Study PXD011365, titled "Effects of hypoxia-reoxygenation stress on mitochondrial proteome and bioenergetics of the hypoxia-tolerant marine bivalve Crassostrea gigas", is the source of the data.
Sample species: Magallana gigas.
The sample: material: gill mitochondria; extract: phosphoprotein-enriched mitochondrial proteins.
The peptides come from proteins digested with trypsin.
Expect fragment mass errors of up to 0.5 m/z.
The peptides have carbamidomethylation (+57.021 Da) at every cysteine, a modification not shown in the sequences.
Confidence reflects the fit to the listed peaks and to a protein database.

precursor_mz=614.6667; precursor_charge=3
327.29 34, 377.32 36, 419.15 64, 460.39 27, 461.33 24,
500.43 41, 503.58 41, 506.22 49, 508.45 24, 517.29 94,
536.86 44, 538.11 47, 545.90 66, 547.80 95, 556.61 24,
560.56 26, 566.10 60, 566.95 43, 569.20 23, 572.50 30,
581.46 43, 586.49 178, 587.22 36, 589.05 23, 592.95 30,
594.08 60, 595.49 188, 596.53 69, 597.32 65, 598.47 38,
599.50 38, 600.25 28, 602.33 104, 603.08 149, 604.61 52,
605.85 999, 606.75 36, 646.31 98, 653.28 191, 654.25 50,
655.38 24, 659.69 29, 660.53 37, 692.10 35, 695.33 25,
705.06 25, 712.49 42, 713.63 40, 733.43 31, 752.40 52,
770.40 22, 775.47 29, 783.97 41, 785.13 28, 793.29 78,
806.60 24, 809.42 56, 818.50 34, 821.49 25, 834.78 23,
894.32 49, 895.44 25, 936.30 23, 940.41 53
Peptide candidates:
1. LVHNQLLNTGVFETTR (secure)
Modifications: none
Precursor error: -0.7 ppm
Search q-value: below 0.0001
Order not shown by the fragments: L1-L7, N8-T9, E13-R16
Ions assigned: 506.22 (y4), 517.29 (b9(2+)), 586.49 (b11-H2O(2+)), 595.49 (b11(2+)), 653.28 (y5), 654.25 (y5 M+1), 752.40 (y6), 809.42 (y7), 818.50 (b7)